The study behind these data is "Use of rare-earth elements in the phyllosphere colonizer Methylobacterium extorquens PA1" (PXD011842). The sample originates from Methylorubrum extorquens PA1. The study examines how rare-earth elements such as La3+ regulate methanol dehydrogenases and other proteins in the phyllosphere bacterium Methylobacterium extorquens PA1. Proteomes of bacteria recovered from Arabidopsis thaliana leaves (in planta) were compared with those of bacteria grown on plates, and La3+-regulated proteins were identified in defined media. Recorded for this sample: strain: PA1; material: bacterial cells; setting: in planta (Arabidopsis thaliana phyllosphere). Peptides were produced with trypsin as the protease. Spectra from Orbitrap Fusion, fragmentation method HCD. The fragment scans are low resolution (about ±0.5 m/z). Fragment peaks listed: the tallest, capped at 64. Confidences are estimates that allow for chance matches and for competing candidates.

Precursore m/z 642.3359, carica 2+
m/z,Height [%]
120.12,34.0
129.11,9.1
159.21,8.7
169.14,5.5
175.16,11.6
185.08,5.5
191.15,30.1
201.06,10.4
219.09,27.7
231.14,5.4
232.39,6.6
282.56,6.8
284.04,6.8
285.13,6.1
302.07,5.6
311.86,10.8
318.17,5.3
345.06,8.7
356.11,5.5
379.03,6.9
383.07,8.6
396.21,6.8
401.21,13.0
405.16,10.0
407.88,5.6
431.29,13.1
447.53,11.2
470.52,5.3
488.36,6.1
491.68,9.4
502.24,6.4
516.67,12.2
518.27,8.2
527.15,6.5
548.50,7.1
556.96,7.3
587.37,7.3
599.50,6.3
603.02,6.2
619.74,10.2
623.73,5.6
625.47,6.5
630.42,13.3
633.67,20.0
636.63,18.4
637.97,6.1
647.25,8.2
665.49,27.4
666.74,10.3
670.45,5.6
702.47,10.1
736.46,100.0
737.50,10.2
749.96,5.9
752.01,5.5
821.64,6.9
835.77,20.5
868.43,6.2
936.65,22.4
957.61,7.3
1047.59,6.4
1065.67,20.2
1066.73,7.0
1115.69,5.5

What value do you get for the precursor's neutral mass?
Subtract 1.00728 from the m/z and multiply the result by 2: 1282.657 Da.

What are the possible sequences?
FAETVAFLTER
Conf.: very strong
Could also be: none in contention

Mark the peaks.
175.16: y1; 191.15: a2; 201.06: b2-H2O; 219.09: b2; 405.16: y3; 431.29: b4-H2O; 518.27: y4; 548.50: b5; 633.67: precursor-H2O(2+); 665.49: y5; 736.46: y6; 737.50: y6 M+1; 835.77: y7; 936.65: y8; 1047.59: y9-H2O; 1065.67: y9; 1066.73: y9 M+1

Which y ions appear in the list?
y1, y3, y4, y5, y6, y7, y8 and y9.